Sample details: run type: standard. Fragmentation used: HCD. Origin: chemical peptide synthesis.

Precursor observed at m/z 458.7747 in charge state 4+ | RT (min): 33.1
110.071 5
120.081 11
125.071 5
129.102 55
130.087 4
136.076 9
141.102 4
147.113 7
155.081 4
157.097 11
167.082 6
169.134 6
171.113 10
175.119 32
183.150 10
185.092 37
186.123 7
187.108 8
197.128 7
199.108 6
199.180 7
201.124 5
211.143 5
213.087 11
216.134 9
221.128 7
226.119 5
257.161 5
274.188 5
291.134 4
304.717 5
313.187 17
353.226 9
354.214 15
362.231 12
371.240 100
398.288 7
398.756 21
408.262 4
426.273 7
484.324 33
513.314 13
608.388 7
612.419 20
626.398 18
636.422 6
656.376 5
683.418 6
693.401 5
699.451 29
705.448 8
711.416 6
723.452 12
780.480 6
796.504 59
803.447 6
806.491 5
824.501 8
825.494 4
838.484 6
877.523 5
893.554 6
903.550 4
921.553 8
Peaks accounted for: 175.119 is y1 +R, 274.188 is y2 +V, 371.240 is y3 +P, 186.123 is y3^2+, 484.324 is y4 +I, 612.419 is y5 +K, 699.451 is y6 +S, 796.504 is y7 +P, 398.756 is y7^2+, 213.087 is b2 +DP, 838.484 is b8, 257.161 is y2-17, 354.214 is y3-17, 185.092 is a2, 129.102 is int(GV-28), 157.097 is int(GV), 169.134 is int(PV-28), 171.113 is int(PT-28), 183.150 is int(PL-28), 187.108 is int(VS), 197.128 is int(PV), 199.108 is int(PT), 211.143 is int(PL), 216.134 is int(SK), 313.187 is int(PSK), 426.273 is int(PSKI), 636.422 is int(PLLRGV)
Leading candidate: DPLLRGVSPTPSKIPVR
Est. probability: 0.99
PTMs: none; Molecular formula: C82H142N24O23; Mass error: +0.9 ppm; Stretches of unproven order: D1-P2, L3-S8, P9-T10